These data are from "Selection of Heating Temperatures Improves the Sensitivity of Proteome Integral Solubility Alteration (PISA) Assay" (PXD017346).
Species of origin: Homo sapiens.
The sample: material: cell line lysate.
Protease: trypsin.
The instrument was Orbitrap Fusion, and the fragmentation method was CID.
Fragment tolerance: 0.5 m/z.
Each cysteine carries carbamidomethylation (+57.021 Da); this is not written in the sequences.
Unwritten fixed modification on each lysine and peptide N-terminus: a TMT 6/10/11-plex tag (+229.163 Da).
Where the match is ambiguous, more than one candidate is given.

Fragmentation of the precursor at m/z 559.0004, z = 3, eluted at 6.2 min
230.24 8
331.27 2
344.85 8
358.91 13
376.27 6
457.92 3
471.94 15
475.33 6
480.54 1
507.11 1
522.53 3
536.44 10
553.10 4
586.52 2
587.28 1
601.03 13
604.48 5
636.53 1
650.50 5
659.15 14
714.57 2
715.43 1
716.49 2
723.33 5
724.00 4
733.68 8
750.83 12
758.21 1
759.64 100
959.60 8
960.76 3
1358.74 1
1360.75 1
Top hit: EKPEEEVK (prob. 0.99)
Mods: only the fixed ones | Formula: C66[13C]12H130N13[15N]3O23 | Theoretical neutral mass: 1673.9808 Da | Precursor mass error: -0.9 ppm | Matched intensity: 41% | Cleavages seen: 6 of 7 | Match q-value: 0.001 | Source protein: Spliceosome-associated protein CWC27 homolog (CWC27, Q6UX04) | Species: Homo sapiens | Precursor neutral mass: 1673.979 Da | Residues whose order the peaks leave open: P3-E4
Fragment assignments: b4++ (471.94), y7++ (659.15), b2++ or y4-NH3++ (358.91), b6++ (601.03), b5++ (536.44), y4 (733.68), y6 (959.60), y2 (475.33), y1 (376.27), y3 (604.48), precursor-H2O+++ (553.10), y6 13C (960.76), a1 (331.27), y3-H2O (586.52), b2 (716.49)